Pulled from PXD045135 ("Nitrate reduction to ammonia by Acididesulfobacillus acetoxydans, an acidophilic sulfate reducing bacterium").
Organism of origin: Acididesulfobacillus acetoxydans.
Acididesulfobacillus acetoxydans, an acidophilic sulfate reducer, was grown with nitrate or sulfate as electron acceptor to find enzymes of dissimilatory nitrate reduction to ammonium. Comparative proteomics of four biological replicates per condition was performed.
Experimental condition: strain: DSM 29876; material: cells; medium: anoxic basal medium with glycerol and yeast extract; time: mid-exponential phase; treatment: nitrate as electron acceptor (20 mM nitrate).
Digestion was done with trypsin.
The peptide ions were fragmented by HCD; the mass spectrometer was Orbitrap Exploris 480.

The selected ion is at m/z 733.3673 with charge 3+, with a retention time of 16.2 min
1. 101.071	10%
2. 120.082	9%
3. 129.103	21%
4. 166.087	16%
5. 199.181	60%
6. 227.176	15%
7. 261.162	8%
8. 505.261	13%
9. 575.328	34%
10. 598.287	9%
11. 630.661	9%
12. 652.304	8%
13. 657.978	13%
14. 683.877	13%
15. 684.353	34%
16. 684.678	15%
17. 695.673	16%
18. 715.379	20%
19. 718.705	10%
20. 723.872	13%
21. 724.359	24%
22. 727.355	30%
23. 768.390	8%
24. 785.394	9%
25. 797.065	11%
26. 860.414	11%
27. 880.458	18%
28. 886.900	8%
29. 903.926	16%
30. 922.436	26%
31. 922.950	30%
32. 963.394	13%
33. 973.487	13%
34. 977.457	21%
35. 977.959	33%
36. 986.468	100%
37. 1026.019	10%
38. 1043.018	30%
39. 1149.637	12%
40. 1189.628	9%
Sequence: IIQAYEREADRTGQKEGSF (99%)
Modified residues: none
Formula: C94H148N28O33
Precursor mass error: +1.7 ppm
Matched intensity: 58%
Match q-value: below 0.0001
From protein: PhoH-like protein (DEACI_1274, A0A8S0WRR6)
Organism: Acididesulfobacillus acetoxydans
Observed mass: 2197.080 Da
Order not shown by the fragments: Y5-E8, A9-D10, R11-T12, G13-K15, E16-G17
Labelled peaks: 166.09 y1 +F; 505.26 y9++; 598.29 y11++ +AD; 886.90 y15++; 922.44 y16++ +A; 986.47 y17++ +Q; 657.98 y17+++; 1043.02 y18++ +I; 695.67 y18+++; 227.18 b2 +II; 723.87 b12++; 880.46 b15++ +GQK; 973.49 b17++ +EG; 977.46 y17-H2O++; 977.96 y17-NH3++; 199.18 a2; 727.36 precursor-H2O+++; 101.07 imm. Q; 120.08 imm. F